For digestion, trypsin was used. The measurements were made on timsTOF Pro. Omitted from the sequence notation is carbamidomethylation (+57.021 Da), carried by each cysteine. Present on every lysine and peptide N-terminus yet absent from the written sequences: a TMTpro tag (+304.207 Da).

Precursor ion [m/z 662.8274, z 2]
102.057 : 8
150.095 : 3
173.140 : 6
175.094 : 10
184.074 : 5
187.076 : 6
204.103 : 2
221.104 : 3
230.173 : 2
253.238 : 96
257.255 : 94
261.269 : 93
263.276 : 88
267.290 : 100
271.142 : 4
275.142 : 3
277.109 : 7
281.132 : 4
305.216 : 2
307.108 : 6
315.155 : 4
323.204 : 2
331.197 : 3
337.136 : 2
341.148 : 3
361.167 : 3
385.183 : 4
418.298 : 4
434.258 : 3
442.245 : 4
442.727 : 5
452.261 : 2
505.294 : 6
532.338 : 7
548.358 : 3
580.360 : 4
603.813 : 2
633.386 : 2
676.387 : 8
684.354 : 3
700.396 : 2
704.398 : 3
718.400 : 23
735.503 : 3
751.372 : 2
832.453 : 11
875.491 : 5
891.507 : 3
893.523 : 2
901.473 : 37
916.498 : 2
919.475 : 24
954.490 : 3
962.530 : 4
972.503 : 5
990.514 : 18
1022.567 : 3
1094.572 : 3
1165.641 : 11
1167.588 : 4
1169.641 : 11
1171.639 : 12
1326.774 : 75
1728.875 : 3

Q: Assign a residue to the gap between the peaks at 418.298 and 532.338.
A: Difference 114.040, in line with asparagine (N) (residue mass 114.043).

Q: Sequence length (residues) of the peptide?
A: 10 residues in total.

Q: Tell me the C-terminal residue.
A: Asparagine, i.e. N.

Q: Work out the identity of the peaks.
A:
b1	418.298
b2	532.338
a3	633.386
b4-H2O	700.396
b4	718.400
b5	832.453
b6-H2O	901.473
b6	919.475
b7-H2O	972.503
b7	990.514

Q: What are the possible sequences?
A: LNEGNSAMAN (0.99)

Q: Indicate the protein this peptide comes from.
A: Septin-9 (Septin9, A0A9J7JUL8), residues 585 to 594 (shared; other genes: 4).

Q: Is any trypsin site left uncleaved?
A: There are none.

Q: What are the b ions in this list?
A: b1, b2, b4, b5, b6 and b7.